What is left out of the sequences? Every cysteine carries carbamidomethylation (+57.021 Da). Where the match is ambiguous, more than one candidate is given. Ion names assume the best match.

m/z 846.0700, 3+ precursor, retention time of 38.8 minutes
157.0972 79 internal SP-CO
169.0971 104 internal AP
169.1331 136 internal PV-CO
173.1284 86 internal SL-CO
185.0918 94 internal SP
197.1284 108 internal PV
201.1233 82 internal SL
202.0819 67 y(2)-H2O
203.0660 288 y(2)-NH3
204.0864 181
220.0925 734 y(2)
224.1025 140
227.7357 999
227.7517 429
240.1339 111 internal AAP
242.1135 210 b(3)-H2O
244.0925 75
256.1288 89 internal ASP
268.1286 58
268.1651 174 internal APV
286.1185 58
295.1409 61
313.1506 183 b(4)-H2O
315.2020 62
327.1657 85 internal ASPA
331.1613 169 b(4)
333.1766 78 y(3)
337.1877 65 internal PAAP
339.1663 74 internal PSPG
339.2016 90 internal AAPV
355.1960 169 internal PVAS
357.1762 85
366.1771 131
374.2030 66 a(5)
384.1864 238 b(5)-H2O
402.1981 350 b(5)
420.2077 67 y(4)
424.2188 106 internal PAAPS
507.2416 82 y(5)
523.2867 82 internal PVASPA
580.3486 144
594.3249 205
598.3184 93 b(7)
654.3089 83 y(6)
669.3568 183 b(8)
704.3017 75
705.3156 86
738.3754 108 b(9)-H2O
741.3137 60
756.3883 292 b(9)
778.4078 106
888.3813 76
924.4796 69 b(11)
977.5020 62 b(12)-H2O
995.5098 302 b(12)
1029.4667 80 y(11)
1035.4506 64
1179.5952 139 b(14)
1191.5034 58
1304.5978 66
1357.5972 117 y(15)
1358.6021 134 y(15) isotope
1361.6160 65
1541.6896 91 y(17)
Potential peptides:
1. ASTAAPVASPAAPSPGSSGGGGFFSSLSN - near certain
Elemental formula: C109H166N30O40; Monoisotopic mass: 2535.1878 Da; Precursor error: +0.2 ppm; Explained intensity: 65%; Bonds covered: 14 of 28; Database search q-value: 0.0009; Measured neutral mass: 2535.188 Da; Cleavage: one end was not made by the enzyme; Order taken from the database: A1-A4, P6-V7, P10-A11, P13-S14, P15-S18, G19-F23, S28-N29

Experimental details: Digestion was done with trypsin. Fragmentation type: HCD.